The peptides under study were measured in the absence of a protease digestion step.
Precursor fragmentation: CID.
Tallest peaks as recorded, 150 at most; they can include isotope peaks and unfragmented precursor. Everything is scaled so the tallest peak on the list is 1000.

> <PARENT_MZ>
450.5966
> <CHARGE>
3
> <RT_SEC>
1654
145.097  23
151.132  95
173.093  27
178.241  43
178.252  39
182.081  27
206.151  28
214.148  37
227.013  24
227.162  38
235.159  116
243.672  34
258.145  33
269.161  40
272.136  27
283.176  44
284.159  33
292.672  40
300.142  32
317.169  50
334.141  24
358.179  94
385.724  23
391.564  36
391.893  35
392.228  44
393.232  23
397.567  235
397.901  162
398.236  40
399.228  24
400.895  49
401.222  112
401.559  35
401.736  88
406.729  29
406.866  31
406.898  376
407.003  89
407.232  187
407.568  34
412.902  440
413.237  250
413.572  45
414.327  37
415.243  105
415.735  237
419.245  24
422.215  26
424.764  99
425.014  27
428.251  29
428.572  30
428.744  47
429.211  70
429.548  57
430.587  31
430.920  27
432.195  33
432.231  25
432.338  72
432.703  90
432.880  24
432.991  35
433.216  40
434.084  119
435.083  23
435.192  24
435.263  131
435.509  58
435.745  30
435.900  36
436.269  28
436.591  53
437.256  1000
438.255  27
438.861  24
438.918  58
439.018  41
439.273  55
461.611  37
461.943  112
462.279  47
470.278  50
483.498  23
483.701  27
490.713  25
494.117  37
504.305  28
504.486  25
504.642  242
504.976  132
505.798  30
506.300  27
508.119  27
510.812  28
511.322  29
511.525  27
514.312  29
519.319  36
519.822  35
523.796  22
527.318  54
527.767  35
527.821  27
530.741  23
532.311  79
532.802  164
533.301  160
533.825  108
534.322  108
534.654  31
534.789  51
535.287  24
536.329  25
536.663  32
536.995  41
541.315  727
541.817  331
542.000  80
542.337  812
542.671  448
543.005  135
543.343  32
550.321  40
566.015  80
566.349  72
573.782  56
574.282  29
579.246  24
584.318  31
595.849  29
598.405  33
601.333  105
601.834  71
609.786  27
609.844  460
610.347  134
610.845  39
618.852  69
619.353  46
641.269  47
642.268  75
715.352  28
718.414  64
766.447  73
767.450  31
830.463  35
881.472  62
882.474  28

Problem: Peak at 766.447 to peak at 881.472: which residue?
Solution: The separation is 115.025, consistent with aspartate (D) at residue mass 115.027.

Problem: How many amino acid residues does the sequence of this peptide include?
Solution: 11 amino acid residues.

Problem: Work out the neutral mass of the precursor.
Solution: With 1.00728 as the proton mass, (m/z − 1.00728) × 3 = 1348.768 Da.

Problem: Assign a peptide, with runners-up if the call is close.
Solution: RRRDLIEAAHL [fairly confident]

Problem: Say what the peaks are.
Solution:
b9++	541.315
b10++	609.844
b9++ M+1	541.817
b9-NH3++	532.802
b9-NH3++ M+1	533.301
b10++ M+1	610.347
b3++	235.159
b10-NH3++	601.333
b9-H2O++	532.311
y7	766.447
b10-NH3++ M+1	601.834
y8	881.472
b7++	470.278
y2	269.161
b4++	292.672
b10++ M+2	610.845
b4-NH3++	284.159
y7 M+1	767.450
b8++	505.798
y8 M+1	882.474
b8++ M+1	506.300
y8-H2O++	432.231